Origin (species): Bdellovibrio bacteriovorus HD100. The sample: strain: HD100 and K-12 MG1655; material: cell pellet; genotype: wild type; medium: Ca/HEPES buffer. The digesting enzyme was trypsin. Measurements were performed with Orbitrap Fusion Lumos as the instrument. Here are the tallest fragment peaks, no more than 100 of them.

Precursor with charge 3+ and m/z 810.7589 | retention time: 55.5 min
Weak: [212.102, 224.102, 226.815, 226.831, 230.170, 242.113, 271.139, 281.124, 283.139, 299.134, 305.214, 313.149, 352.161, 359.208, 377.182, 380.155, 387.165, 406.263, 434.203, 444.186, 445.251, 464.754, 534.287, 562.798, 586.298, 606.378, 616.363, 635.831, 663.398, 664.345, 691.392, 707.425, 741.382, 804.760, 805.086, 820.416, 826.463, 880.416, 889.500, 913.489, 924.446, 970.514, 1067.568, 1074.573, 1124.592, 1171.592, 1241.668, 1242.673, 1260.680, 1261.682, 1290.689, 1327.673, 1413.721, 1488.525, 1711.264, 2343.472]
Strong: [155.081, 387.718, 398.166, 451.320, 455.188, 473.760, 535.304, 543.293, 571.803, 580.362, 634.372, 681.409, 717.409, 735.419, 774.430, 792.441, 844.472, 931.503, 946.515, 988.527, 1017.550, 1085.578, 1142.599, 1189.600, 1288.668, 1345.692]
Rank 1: [TMTpro]-TEVTGPGAGDVGPGSYTEK[TMTpro] [0.99]
Modifications: a TMTpro tag on the N-terminus and a TMTpro tag on K19
Elemental formula: C93[13C]14H170N22[15N]4O37
Explained intensity: 84%
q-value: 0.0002
Protein match: ABC-type organic solvent transporter, solute-binding periplasmic protein (Bd3120, Q6MIN3)
Location: 330-348
Species: Bdellovibrio bacteriovorus
Neutral mass: 2429.255 Da
Residues the ladder does not order: none
What each peak is: 155.081 int GP, 212.102 int GPG, 224.102 int PGS-H2O, 242.113 int PGS, 283.139 int GPGA, 299.134 int GPGS, 305.214 cleaved tag, 313.149 int TGPG, 398.166 int PGAGD, 406.263 b1+, 451.320 y1+, 534.287 y7-H2O++, 535.304 b2+, 543.293 y7++, 562.798 y8-H2O++, 571.803 y8++, 580.362 y2+, 606.378 a3+, 616.363 b3-H2O+, 634.372 b3+, 663.398 y3-H2O+, 681.409 y3+, 707.425 a4+, 717.409 b4-H2O+, 735.419 b4+, 774.430 b5-H2O+, 792.441 b5+, 804.760 p-H2O+++, 805.086 p-NH3+++, 826.463 y4-H2O+, 844.472 y4+, 889.500 b6+, 913.489 y5-H2O+, 931.503 y5+, 946.515 b7+, 970.514 y6-H2O+, 988.527 y6+, 1017.550 b8+, 1067.568 y7-H2O+, 1074.573 b9+, 1085.578 y7+, 1124.592 y8-H2O+, 1142.599 y8+, 1171.592 b10-H2O+, 1189.600 b10+, 1241.668 y9+, 1242.673 y9+ isotope, 1260.680 a11+, 1261.682 a11+ isotope, 1288.668 b11+, 1327.673 b12-H2O+, 1345.692 b12+, 1413.721 y11+